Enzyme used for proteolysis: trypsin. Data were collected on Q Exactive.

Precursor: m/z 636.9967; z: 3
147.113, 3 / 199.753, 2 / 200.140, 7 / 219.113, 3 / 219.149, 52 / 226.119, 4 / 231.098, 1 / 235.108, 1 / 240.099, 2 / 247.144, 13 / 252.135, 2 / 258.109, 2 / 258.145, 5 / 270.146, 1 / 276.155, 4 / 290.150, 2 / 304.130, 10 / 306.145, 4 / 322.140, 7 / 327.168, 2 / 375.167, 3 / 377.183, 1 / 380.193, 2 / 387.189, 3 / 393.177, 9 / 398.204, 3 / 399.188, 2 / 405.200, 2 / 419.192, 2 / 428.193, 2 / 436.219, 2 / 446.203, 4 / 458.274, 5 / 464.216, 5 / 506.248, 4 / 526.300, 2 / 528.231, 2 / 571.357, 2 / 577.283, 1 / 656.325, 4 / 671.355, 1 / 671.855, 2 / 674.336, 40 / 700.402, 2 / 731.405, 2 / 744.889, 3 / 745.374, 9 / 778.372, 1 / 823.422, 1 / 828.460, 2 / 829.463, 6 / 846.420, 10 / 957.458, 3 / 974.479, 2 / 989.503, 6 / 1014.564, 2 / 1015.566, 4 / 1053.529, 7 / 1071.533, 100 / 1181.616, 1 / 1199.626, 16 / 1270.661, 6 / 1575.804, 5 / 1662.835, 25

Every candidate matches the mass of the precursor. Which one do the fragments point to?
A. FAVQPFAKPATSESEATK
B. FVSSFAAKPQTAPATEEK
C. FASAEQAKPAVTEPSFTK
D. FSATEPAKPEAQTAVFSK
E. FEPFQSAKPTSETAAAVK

The answer is B, FVSSFAAKPQTAPATEEK. b and y ions that find a matching peak: 2 for A, 17 for B, 5 for C, 3 for D and 1 for E.

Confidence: confident
Explained peaks: 147.113 -> y1, 276.155 -> y2, 405.200 -> y3, 506.248 -> y4, 577.283 -> y5, 674.336 -> y6, 745.374 -> y7, 846.420 -> y8, 974.479 -> y9, 1071.533 -> y10, 1199.626 -> y11, 1270.661 -> y12, 671.355 -> y13++, 744.889 -> y14++, 1575.804 -> y15, 1662.835 -> y16, 247.144 -> b2, 258.145 -> y2-H2O, 387.189 -> y3-H2O, 656.325 -> y6-H2O, 957.458 -> y9-NH3, 1053.529 -> y10-H2O, 1181.616 -> y11-H2O, 219.149 -> a2, 200.140 -> int. AK, 219.113 -> int. FA, 226.119 -> int. PQ, 231.098 -> int. TE, 235.108 -> int. SF, 252.135 -> int. TAP-H2O, 270.146 -> int. TAP, 290.150 -> int. FAA, 304.130 -> int. SSF-H2O, 306.145 -> int. SFA, 322.140 -> int. SSF, 327.168 -> int. PQT, 377.183 -> int. SFAA, 393.177 -> int. SSFA, 398.204 -> int. PQTA, 399.188 -> int. PATE, 528.231 -> int. PATEE